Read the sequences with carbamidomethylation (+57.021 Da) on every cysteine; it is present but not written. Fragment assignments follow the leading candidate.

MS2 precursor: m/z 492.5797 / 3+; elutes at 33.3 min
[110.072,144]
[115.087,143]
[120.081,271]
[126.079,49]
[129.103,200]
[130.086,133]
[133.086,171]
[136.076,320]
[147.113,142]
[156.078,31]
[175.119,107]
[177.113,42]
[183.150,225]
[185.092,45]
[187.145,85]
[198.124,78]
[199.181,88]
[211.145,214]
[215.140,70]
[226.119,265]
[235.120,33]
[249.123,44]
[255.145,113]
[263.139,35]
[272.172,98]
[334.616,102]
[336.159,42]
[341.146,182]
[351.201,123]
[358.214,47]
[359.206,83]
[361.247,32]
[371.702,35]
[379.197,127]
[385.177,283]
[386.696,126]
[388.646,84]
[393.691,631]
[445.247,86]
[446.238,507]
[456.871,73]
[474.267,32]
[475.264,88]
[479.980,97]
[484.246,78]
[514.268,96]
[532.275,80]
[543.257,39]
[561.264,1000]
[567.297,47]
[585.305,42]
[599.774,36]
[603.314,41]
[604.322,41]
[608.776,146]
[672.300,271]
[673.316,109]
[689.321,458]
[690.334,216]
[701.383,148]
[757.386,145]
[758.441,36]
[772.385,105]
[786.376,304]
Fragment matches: [(120.08, "Imm-F"), (175.12, "y(1)"), (183.15, "a(2)"), (185.09, "int SP"), (198.12, "int PQ-CO"), (211.15, "b(2)"), (226.12, "int PQ"), (255.15, "y(2)-NH3"), (272.17, "y(2)"), (336.16, "y(6)-H2O²⁺"), (341.15, "int PQD"), (358.21, "b(3)"), (359.21, "y(3)"), (385.18, "y(7)-NH3²⁺"), (393.69, "y(7)²⁺"), (445.25, "b(4)"), (446.24, "y(4)"), (514.27, "b(5)-H2O"), (532.28, "b(5)"), (543.26, "y(5)-H2O"), (561.26, "y(5)"), (585.31, "b(6)-H2O"), (603.31, "b(6)"), (672.30, "y(6)-NH3"), (689.32, "y(6)"), (786.38, "y(7)")]
Ranked matches:
- PLFSSASPQDSSPR, firm
Molecular formula: C63H98N18O23 | Mass error: +8.2 ppm | Protein: Nuclear factor 1 B-type (NFIB, O00712) | Residues: 322-335 | Order not fixed by the main ion series: P1-L2

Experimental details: This one is from Homo sapiens. The proteins underwent trypsin digestion. Peptides were fragmented with HCD.